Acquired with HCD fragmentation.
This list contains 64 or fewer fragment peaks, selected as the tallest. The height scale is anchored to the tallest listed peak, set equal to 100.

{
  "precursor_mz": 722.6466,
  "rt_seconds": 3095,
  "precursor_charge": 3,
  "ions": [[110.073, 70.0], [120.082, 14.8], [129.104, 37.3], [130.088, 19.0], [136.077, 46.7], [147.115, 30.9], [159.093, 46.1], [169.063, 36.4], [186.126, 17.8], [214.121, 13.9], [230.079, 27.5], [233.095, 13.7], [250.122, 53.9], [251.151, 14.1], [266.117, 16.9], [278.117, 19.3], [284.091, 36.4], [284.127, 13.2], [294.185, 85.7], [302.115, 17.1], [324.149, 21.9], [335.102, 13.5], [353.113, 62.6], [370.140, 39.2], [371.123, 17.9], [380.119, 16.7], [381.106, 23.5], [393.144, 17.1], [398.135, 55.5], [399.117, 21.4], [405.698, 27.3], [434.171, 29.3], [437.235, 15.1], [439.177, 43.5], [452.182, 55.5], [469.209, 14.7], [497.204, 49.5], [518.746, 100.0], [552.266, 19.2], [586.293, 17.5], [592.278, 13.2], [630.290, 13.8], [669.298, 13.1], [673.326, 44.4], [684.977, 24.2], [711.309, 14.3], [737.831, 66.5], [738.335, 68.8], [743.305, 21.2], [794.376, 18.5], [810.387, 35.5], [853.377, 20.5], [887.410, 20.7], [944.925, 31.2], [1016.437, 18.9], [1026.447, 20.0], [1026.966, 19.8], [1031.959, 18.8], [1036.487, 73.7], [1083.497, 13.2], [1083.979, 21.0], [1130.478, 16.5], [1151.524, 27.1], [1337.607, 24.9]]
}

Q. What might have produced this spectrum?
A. NYDWIHWDPEHSYEFK
Match confidence: probable

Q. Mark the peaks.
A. 110.07 -> imm(H), 120.08 -> imm(F), 129.10 -> y(1)-18, 130.09 -> y(1)-17, 136.08 -> imm(Y), 147.12 -> y(1), 159.09 -> imm(W), 250.12 -> a(2), 251.15 -> int(IH), 278.12 -> b(2), 294.19 -> y(2), 302.12 -> int(DW), 324.15 -> int(HW), 393.14 -> b(3), 405.70 -> y(6)^2+, 437.24 -> int(WIH), 439.18 -> int(HWD), 518.75 -> y(8)^2+, 552.27 -> int(DWIH), 586.29 -> y(4), 630.29 -> y(14)^3+, 669.30 -> y(10)^2+, 673.33 -> y(5), 737.83 -> y(11)^2+, 738.34 -> y(11)^2+ isotope, 743.31 -> int(PEHSYE), 794.38 -> y(12)^2+, 810.39 -> y(6), 887.41 -> y(13)^2+, 944.93 -> y(14)^2+, 1026.45 -> y(15)^2+, 1036.49 -> y(8), 1130.48 -> b(8), 1151.52 -> y(9), 1337.61 -> y(10)